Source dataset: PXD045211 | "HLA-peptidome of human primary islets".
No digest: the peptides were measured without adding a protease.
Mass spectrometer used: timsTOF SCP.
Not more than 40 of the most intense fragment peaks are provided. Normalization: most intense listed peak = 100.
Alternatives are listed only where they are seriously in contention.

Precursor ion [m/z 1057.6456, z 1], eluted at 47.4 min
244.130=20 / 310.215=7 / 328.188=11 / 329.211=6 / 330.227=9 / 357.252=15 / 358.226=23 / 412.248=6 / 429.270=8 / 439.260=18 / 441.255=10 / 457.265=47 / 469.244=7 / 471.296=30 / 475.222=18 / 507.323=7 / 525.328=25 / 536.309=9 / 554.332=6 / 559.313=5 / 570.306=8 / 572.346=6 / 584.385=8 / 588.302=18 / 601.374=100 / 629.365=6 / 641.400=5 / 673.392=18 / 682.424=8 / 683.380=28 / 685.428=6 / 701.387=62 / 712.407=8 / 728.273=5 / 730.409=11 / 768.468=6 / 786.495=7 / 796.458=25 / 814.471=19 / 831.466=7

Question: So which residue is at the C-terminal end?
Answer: Lysine (K).

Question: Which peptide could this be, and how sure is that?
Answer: LITEPFLPK
How sure: 0.99

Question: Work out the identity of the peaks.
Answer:
601.374: y5
701.387: b6
457.265: b4
683.380: b6-H2O
796.458: b7-H2O
814.471: b7
673.392: a6
439.260: b4-H2O
475.222: int. TEPF
357.252: y3
730.409: y6
536.309: b5-H2O
429.270: a4
712.407: y6-H2O
831.466: y7
554.332: b5

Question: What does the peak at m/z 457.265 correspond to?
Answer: The peak at m/z 457.265 belongs to b4, i.e. the first 4 residues (LITE), charge 1+.